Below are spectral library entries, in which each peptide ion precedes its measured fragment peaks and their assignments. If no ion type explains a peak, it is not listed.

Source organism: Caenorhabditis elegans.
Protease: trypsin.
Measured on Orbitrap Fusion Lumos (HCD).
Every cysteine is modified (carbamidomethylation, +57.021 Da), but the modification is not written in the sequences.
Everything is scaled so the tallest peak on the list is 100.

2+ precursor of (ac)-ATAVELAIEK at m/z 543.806
129.102,8 y1-H2O+
130.087,6 y1-NH3+
145.098,9 internal-TA-CO
147.113,13 y1+
173.093,14 internal-TA
185.128,4 internal-LA
187.107,5 a2+
197.093,50 b2-H2O+
201.124,4 internal-VE-CO
215.103,40 b2+
229.119,6 internal-VE
243.135,4 internal-EL
258.146,22 a3+
268.131,65 b3-H2O+
276.157,28 y2+
286.141,55 b3+
300.157,4 internal-AVE
314.173,13 internal-ELA
342.206,9 internal-VEL
367.199,7 b4-H2O+
385.210,18 b4+
389.242,23 y3+
413.242,15 internal-AVEL
427.258,7 internal-ELAI
460.281,25 y4+
496.242,7 b5-H2O+
534.806,7 prec-H2O++
573.364,35 y5+
627.344,7 b6+
680.362,4 b7-H2O+
684.397,11 y6-H2O+
702.407,91 y6+
801.477,100 y7+
872.513,39 y8+
973.562,11 y9+
Conf.: 99%

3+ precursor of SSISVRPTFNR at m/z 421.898
120.081,9 imm(F)
147.077,12 a2+
159.113,8 internal-SV-CO
169.098,7 internal-SV-H2O
173.129,14 internal-SI-CO
175.072,9 b2+
175.119,24 y1+
187.108,11 internal-SV
201.124,5 internal-SI
270.147,5 b3-H2O+
343.209,7 internal-SVR
387.208,6 y6-NH3++
445.255,11 y7++
480.264,5 y8-NH3++
488.772,100 y8++
536.805,6 y9-NH3++
545.315,61 y9++
588.829,23 y10++
630.360,5 b6+
634.334,35 y5+
773.404,7 y6-NH3+
959.504,8 y8-NH3+
Conf.: 99%

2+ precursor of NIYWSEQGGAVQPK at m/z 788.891
136.076,15 imm(Y)
200.140,100 a2+
228.135,61 b2+
244.167,34 y2+
322.157,13 internal-YW-CO
350.152,11 internal-YW
354.217,25 y3-H2O+
355.201,12 y3-NH3+
391.200,46 b3+
656.372,43 y7+
767.409,12 y8-NH3+
784.438,18 y8+
913.479,17 y9+
1000.512,84 y10+
1186.593,58 y11+
Conf.: 99%

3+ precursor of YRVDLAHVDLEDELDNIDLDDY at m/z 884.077
136.076,31 imm(Y)
182.082,27 y1+
297.109,26 y2+
303.148,8 b2-NH3+
343.163,15 internal-LDN
344.145,14 internal-DLD
358.161,11 internal-DLE
428.229,10 b7++
459.175,16 internal-DLDD
477.762,11 b8++
534.270,24 b4+
535.277,53 b9++
591.820,12 b10++
622.241,10 y5-H2O+
647.350,22 b5+
656.341,25 b11++
713.852,32 b12++
718.391,34 b6+
778.375,70 b13++
778.877,100 b13++ isotope
834.919,22 b14++
835.420,24 b14++ isotope
855.453,33 b7+
892.431,38 b15++
892.934,67 b15++ isotope
926.522,12 a8+
940.951,16 b16-NH3++
949.449,25 b16++
954.517,31 b8+
1063.519,11 b18++
1069.542,21 b9+
1070.543,26 b9+ isotope
Conf.: 99%